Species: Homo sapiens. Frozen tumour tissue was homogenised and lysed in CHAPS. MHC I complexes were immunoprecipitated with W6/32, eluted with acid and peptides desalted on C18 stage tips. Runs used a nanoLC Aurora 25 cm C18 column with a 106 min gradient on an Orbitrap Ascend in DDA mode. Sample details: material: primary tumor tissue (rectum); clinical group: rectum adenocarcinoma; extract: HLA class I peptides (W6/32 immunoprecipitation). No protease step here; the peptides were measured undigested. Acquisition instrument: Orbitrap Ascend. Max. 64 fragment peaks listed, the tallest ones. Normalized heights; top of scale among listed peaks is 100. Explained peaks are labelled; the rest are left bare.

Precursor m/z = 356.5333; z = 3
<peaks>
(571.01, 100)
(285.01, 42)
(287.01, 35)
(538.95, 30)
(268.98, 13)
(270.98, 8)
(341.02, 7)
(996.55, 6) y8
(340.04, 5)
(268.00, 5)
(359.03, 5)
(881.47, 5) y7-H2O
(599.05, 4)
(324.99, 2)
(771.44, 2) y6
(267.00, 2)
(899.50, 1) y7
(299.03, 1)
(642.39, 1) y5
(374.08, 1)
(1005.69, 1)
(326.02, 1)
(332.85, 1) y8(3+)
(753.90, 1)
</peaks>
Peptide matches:
  APQEKERPL: 90%
Theoretical neutral mass: 1066.5771 Da
Precursor error: +0.9 ppm
Share of listed intensity explained: 6%
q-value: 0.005
Protein: Uncharacterized protein KIAA1671 (KIAA1671, Q9BY89)
Location: 1476-1484
Measured neutral mass: 1066.578 Da
Order not shown by the fragments: K5-L9